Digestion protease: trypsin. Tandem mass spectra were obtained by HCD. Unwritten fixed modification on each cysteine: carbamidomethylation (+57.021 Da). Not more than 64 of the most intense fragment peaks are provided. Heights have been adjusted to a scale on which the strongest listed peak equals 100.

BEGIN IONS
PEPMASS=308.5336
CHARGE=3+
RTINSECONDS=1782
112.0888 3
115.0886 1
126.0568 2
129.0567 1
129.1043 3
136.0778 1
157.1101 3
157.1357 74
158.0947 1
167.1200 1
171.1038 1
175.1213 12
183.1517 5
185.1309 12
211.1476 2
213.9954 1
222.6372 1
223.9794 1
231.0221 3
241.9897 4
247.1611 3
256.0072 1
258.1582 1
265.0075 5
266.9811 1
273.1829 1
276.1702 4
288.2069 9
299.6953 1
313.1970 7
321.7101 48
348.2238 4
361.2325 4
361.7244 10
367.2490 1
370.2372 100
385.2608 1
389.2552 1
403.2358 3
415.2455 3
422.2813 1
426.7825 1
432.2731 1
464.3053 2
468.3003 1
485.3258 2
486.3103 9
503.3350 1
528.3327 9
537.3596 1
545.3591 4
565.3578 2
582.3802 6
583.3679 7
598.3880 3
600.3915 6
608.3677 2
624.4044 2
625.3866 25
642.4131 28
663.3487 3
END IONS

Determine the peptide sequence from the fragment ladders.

Precursor m/z 308.5336 at 3+ works out to 922.579 Da neutral mass.

The y-ion series, read from the C-terminus, with a start of 19.018 (water plus a proton):
y1 175.1213: +156.1035 = R
y2 276.1702: +101.0489 = T
y3 432.2731: +156.1029 = R
y4 545.3591: +113.0860 = L/I
y5 642.4131: +97.0540 = P
Taking the last y ion from MH+ leaves 281.17 = an unassigned stretch

What the steps support is <281.17>PLRTR; they leave the rest open. I and L are not distinguished.

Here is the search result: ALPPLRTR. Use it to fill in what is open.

ALP weighs 281.174, for the gap of 281.17.
Total: 922.571 Da calculated, 922.579 Da from the precursor.

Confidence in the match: almost certain, 99%
Peak assignments: 175.1213 [y1] | 276.1702 [y2] | 432.2731 [y3] | 545.3591 [y4] | 273.1829 [y4²⁺] | 642.4131 [y5] | 321.7101 [y5²⁺] | 370.2372 [y6²⁺] | 247.1611 [y6³⁺] | 426.7825 [y7²⁺] | 185.1309 [b2] | 157.1101 [y1-H2O] | 158.0947 [y1-NH3] | 258.1582 [y2-H2O] | 415.2455 [y3-NH3] | 528.3327 [y4-NH3] | 624.4044 [y5-H2O] | 625.3866 [y5-NH3] | 313.1970 [y5-NH3²⁺] | 361.2325 [y6-H2O²⁺] | 361.7244 [y6-NH3²⁺] | 167.1200 [b2-H2O] | 157.1357 [a2] | 183.1517 [internal LP-CO] | 211.1476 [internal LP] | 367.2490 [internal PLR] | 464.3053 [internal PPLR] | 468.3003 [internal PLRT] | 112.0888 [imm. R-NH3]